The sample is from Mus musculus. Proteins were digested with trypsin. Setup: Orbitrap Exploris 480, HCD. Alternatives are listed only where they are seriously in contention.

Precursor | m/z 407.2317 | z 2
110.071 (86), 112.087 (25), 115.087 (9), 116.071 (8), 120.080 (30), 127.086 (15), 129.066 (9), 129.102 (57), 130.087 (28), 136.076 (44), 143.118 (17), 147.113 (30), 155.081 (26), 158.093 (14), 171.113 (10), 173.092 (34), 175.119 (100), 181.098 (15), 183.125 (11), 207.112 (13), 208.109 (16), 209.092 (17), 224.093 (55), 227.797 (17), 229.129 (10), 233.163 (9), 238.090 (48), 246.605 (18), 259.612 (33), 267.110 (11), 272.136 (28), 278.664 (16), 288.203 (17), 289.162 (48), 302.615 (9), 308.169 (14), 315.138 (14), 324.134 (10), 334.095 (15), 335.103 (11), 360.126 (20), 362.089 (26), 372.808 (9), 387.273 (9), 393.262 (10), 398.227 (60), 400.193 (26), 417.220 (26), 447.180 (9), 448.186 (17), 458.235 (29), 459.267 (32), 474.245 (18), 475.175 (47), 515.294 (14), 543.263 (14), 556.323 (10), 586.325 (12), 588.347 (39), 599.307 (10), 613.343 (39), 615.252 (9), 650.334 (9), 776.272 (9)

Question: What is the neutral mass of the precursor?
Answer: With 1.00728 as the proton mass, (m/z − 1.00728) × 2 = 812.449 Da.

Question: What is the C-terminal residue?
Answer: Arginine (R).

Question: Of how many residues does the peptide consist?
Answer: 7 residues in total.

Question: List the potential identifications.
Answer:
1. QPSNVIR, probable, 95%

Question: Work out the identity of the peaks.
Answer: 112.087 (imm R-NH3), 158.093 (y1-NH3), 175.119 (y1), 208.109 (b2-H2O), 209.092 (b2-NH3), 288.203 (y2), 387.273 (y3), 398.227 (precursor-H2O(2+)), 588.347 (y5)

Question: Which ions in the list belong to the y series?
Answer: y1, y2, y3 and y5.

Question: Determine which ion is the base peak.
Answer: That peak, m/z 175.119, is y1: the last residue (R), charge 1+.

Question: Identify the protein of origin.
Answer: SUZ RNA-binding domain-containing (Szrd1, Q6NXN1), residues 131 to 137.

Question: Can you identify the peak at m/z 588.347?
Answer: The m/z 588.347 peak is y5, meaning the last 5 residues (SNVIR), charge 1+.